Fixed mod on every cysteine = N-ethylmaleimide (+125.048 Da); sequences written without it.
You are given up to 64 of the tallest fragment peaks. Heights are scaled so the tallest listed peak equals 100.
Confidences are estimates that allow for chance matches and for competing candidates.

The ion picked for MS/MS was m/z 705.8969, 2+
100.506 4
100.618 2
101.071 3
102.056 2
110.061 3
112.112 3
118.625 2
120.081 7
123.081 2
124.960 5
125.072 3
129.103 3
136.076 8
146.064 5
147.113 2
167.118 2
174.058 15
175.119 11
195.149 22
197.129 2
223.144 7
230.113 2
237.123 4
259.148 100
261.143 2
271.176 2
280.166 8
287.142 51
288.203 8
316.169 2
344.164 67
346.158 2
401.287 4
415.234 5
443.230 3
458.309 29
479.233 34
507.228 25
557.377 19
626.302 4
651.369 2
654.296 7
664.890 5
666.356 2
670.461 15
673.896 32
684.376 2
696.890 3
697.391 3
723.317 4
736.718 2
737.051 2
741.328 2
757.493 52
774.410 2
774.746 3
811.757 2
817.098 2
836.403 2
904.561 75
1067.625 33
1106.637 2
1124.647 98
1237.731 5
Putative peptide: [Delta:H(2)C(2)]-M[Oxidation]LGYFSLVGLLR
Est. probability: 0.90
Mods: an acetaldehyde adduct on the N-terminus and oxidation on M1; Monoisotopic mass: 1409.7741 Da; Cleavages seen: 11 of 11; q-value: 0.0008; Measured neutral mass: 1409.779 Da; Order taken from the database: none
Peak identities: y1+ +R 175.119; y2+ +L 288.203; y3+ +L 401.287; y4+ +G 458.309; y5+ +V 557.377; y6+ +L 670.461; y7+ +S 757.493; y8+ +F 904.561; y9+ +Y 1067.625; y10+ +G 1124.647; y11+ +L 1237.731; b1+ +[Delta:H(2)C(2)]-M[Oxidation] 174.058; b2+ +L 287.142; b3+ +G 344.164; b4+ +Y 507.228; b5+ +F 654.296; b6+ +S 741.328; y2-NH3+ 271.176; y10-H2O+ 1106.637; b2-CH4SO+ 223.144; b3-CH4SO+ 280.166; b4-CH4SO+ 443.230; b6-H2O+ 723.317; b7-H2O+ 836.403; a1+ 146.064; a2+ 259.148; a3+ 316.169; a4+ 479.233; a5+ 626.302; precursor-CH4SO++ 673.896; precursor-H2O++ 696.890; Imm-F 120.081; Imm-Y 136.076; precursor-H2O++ M+1 697.391

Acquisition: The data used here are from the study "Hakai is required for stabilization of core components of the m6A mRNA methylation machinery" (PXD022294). Organism(s): Drosophila melanogaster. Conditions of this sample: strain: S2R+; material: cells; silac mix: Hakai knockdown (heavy) vs lacZ control knockdown (light), forward. Digestion was done with trypsin. The instrument was Q Exactive Plus, and the fragmentation method was HCD.